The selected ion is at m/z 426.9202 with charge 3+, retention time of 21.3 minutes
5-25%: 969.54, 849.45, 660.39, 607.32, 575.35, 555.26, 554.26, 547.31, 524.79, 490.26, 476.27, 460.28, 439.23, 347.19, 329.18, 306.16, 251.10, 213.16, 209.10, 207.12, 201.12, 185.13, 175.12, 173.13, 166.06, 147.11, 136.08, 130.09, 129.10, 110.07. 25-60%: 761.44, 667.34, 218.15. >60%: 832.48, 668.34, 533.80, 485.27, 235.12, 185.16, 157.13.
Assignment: LVPHATLSIEAK
How sure: near certain, 99%
Other contenders: none close
Mods: none; Elemental formula: C58H99N15O17; Calculated mass: 1277.7343 Da; Precursor error: +3.5 ppm; Matched intensity: 62%; Backbone bonds with an ion: 10 of 11; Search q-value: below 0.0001; Species: Cellulophaga lytica; Order not shown by the fragments: L1-V2
Peaks accounted for:
m/z 110.07: imm(H)
m/z 129.10: y1-H2O
m/z 130.09: y1-NH3
m/z 147.11: y1
m/z 185.16: a2
m/z 201.12: y2-NH3
m/z 207.12: internal PH-CO
m/z 209.10: internal HA
m/z 213.16: b2
m/z 218.15: y2
m/z 235.12: internal PH
m/z 306.16: internal PHA
m/z 329.18: y3-H2O
m/z 347.19: y3
m/z 460.28: y4
m/z 476.27: y9-H2O^2
m/z 485.27: y9^2
m/z 524.79: y10-H2O^2
m/z 533.80: y10^2
m/z 547.31: y5
m/z 607.32: internal PHATLS
m/z 660.39: y6
m/z 761.44: y7
m/z 832.48: y8
m/z 969.54: y9

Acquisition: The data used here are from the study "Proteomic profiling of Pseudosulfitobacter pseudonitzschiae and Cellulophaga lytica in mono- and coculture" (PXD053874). The study's record names Cellulophaga lytica and Pseudosulfitobacter pseudonitzschiae. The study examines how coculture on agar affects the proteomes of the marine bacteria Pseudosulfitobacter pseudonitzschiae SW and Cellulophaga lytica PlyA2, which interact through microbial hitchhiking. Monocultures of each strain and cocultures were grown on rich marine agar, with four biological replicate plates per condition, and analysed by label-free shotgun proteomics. Recorded for this sample: material: cells from agar colonies; medium: RMAR agar (1.2% agar). The protein sample was treated with trypsin for digestion. The peptide ions were fragmented by HCD; the mass spectrometer was Orbitrap Exploris 480.